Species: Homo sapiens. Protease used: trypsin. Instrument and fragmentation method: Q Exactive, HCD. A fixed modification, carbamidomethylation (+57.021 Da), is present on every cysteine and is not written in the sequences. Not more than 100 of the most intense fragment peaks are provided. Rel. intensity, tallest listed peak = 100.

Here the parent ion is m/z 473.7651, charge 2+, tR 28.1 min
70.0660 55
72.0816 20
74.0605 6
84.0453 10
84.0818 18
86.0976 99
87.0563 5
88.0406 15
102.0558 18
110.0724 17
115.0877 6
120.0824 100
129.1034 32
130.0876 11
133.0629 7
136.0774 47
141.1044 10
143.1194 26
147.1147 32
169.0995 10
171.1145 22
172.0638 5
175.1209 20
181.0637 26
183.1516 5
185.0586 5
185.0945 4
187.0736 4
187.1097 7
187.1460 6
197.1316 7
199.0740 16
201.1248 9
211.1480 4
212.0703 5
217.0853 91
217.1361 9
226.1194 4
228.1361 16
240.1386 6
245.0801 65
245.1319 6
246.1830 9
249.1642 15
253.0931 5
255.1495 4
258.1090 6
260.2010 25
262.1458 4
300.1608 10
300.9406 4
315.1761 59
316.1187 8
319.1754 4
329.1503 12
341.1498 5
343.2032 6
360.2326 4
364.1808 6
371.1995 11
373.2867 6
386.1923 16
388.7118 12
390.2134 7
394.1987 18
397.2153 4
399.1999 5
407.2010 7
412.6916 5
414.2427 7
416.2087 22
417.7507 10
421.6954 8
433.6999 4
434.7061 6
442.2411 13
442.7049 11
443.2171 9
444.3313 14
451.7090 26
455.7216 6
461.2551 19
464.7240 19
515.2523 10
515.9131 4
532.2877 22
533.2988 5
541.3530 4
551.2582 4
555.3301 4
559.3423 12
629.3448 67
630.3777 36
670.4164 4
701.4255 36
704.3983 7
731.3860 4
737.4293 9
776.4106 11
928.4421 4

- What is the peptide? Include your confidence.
  GIFPAAAGSR (0.99)

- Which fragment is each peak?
  175.12 = y1+, 319.18 = y3+, 390.21 = y4+, 461.26 = y5+, 532.29 = y6+, 629.34 = y7+, 315.18 = y7++, 776.41 = y8+, 388.71 = y8++, 171.11 = b2+, 143.12 = a2+, 240.14 = PAA internal, 70.07 = immonium P, 86.10 = immonium L/I, 120.08 = immonium F

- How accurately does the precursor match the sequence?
  From the calculated m/z, 473.7589, an error of +13.1 ppm follows.

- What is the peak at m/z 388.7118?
  m/z 388.7118 represents y8++, namely the last 8 residues (FPAAAGSR), charge 2+.